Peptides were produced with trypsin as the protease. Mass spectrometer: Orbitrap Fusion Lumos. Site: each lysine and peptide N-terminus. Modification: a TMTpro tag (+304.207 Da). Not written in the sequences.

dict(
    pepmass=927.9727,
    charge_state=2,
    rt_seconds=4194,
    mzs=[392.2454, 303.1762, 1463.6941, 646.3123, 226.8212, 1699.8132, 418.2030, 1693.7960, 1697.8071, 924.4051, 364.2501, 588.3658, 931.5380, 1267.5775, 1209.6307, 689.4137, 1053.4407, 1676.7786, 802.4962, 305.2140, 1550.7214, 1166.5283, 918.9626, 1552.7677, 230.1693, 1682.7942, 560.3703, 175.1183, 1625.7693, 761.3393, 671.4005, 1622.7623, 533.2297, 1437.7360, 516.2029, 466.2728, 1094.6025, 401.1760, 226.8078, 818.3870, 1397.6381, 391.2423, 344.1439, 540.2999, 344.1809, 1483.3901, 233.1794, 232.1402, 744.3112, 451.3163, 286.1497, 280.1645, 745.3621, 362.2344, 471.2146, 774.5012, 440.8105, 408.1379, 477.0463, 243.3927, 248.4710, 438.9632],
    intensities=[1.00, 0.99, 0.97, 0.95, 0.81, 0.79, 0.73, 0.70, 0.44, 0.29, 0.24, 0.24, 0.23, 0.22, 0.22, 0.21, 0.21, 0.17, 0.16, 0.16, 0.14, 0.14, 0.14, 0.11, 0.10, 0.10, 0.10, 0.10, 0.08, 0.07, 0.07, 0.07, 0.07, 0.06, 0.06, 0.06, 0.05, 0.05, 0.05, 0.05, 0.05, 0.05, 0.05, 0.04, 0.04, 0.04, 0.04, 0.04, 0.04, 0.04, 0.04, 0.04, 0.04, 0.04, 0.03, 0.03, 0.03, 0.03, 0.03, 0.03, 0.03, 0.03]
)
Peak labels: 175.1183 y1 | 232.1402 y2 | 303.1762 y3 | 418.2030 y4 | 533.2297 y5 | 646.3123 y6 | 761.3393 y7 | 924.4051 y8 | 1053.4407 y9 | 1166.5283 y10 | 1267.5775 y11 | 1463.6941 y13 | 392.2454 b1 | 588.3658 b3 | 689.4137 b4 | 802.4962 b5 | 931.5380 b6 | 1094.6025 b7 | 1209.6307 b8 | 1437.7360 b10 | 1552.7677 b11 | 286.1497 y3-17 | 401.1760 y4-17 | 516.2029 y5-17 | 744.3112 y7-17 | 671.4005 b4-18 | 364.2501 a1 | 560.3703 a3 | 774.5012 a5 | 918.9626 p-18^2 | 344.1439 int DLD | 344.1809 int TLE | 408.1379 int EYD | 540.2999 int PVTLE | 305.2140 intact tag
Ranked matches:
1) SPVTLEYDLDDAGR (99%)
Molecular formula: C74[13C]7H128N18[15N]2O29; Matched intensity: 67%; Bonds covered: 12 of 13; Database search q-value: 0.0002; Neutral mass: 1853.931 Da